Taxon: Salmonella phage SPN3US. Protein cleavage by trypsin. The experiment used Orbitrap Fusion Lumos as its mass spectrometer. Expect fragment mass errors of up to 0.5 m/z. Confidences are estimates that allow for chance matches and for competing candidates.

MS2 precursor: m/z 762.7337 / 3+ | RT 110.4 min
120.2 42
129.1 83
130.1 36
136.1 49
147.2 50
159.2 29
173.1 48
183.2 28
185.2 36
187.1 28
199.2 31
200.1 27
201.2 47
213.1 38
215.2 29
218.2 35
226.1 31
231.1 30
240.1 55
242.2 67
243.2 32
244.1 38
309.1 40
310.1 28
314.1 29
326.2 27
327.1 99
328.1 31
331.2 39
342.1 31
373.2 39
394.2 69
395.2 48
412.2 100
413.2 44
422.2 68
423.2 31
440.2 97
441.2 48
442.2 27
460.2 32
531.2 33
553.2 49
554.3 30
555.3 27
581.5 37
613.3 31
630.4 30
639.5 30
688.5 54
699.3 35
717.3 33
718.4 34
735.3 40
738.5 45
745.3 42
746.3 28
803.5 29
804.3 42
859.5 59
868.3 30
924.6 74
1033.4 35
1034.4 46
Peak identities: 147.2 y1, 218.2 y2, 331.2 y3, 460.2 y4, 231.1 y4^2, 531.2 y5, 630.4 y6, 717.3 y7, 1033.4 y10, 581.5 y11^2, 688.5 y13^2, 803.5 y15^2, 240.1 b2, 327.1 b3, 440.2 b4, 553.2 b5, 129.1 y1-H2O, 314.1 y3-NH3, 422.2 b4-H2O
Putative peptide: (pyro)-QQSILQMVVDKGQMSVAELAK
Estimated probability: 99%
Runners-up: n/a
Mods: cyclisation to pyroglutamate on the N-terminus
Chemical formula: C98H168N26O32S2
Error: +1.5 ppm
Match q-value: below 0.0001
Precursor neutral mass: 2285.179 Da